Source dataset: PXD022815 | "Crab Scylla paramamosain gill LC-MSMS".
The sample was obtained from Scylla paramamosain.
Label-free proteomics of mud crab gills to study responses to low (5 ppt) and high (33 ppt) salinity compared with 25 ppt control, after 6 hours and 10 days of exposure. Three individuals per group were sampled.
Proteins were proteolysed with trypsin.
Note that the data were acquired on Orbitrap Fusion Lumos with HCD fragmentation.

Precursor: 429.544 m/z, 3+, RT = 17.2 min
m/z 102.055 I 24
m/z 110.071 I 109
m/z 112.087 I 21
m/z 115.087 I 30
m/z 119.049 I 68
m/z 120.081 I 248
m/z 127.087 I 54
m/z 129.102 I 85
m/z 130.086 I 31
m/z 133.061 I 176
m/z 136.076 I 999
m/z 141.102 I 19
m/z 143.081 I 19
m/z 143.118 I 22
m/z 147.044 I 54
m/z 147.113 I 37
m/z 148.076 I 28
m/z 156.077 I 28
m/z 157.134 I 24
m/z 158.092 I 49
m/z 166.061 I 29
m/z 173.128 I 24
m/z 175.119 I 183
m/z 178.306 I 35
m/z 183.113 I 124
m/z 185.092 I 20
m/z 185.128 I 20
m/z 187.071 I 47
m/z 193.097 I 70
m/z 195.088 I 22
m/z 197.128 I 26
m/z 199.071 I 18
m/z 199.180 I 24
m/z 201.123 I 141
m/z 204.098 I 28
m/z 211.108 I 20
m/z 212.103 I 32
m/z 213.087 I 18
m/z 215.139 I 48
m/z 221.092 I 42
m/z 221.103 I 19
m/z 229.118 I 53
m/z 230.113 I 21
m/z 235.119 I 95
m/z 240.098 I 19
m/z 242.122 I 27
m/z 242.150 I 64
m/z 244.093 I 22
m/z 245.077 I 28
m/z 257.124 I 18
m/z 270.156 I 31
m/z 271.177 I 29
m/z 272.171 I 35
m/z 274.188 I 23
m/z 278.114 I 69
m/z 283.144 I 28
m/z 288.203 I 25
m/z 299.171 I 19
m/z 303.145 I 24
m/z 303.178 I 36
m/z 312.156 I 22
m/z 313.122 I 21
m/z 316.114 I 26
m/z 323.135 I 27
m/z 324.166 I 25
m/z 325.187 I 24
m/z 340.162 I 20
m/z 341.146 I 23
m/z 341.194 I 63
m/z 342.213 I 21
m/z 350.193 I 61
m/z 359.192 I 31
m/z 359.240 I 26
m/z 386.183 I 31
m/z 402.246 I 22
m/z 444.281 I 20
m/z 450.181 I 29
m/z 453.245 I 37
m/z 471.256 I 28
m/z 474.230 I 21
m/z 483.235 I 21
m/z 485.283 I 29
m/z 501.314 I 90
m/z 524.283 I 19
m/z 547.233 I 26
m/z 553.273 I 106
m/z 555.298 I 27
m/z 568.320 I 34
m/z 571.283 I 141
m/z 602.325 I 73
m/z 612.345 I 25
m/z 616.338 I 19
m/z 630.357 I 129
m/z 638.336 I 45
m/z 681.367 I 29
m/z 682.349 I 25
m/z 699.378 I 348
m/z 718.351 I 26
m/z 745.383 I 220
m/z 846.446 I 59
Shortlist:
1. YGGYFPSRPDK [confident]
Modified residues: none | Calculated mass: 1285.6091 Da | Matched intensity: 41% | Cleavages seen: 7 of 10 | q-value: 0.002 | Protein: Tyrosinase copper-binding domain-containing protein (O3P69_015327, A0AAW0T3R8) | Location: 287-297 | Taxon: Scylla paramamosain | Stretches of unproven order: Y1-G2, S7-R8, P9-D10
Explained peaks:
112.09  immonium R-NH3
120.08  immonium F
129.10  y1-H2O
130.09  y1-NH3
136.08  immonium Y
147.11  y1
193.10  a2
221.09  b2
278.11  b3
341.19  internal PSR
350.19  y6++
359.19  y3
553.27  y10-H2O++
602.33  y5
681.37  y6-H2O
682.35  y6-NH3
699.38  y6
846.45  y7